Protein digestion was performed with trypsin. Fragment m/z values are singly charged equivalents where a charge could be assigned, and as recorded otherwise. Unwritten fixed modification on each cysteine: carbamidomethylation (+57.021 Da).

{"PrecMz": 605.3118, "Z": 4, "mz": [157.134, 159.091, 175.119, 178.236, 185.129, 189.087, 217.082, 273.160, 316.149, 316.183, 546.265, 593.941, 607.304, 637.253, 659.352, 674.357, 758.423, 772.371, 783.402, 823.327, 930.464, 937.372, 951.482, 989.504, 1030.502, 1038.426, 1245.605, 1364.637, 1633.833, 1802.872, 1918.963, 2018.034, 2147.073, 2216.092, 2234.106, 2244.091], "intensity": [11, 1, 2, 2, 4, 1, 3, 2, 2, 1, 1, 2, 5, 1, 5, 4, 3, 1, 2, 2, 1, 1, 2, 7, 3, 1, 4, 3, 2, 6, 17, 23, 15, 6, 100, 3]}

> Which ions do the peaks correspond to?
y1 +R 175.119, y4 2+ +VRD 273.160, y5 +E 674.357, y8 +SLD 989.504, y11 +PYD 1364.637, y13 +RL 1633.833, y15 3+ +GE 607.304, y16 +V 1918.963, y17 +V 2018.034, y18 +E 2147.073, y19 +S 2234.106, b2 +AL 185.129, y15-NH3 1802.872, y16-NH3 2+ 951.482, y19-H2O 2216.092, a2 157.134, internal SE-CO 189.087, internal SE 217.082, internal SEV 316.149

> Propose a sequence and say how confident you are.
ALSEVVGERLPYDSLDEVRDR - confident

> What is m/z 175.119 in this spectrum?
m/z 175.119 = y1; the last residue (R), charge 1+.

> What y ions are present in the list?
y1, y4, y5, y8, y11, y13, y15, y16, y17, y18 and y19.

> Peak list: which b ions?
b2.

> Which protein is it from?
NADH-ubiquinone oxidoreductase 75 kDa subunit, mitochondrial (LOC113507638, A0A7E5WZL6, Trichoplusia ni), residues 634 to 654.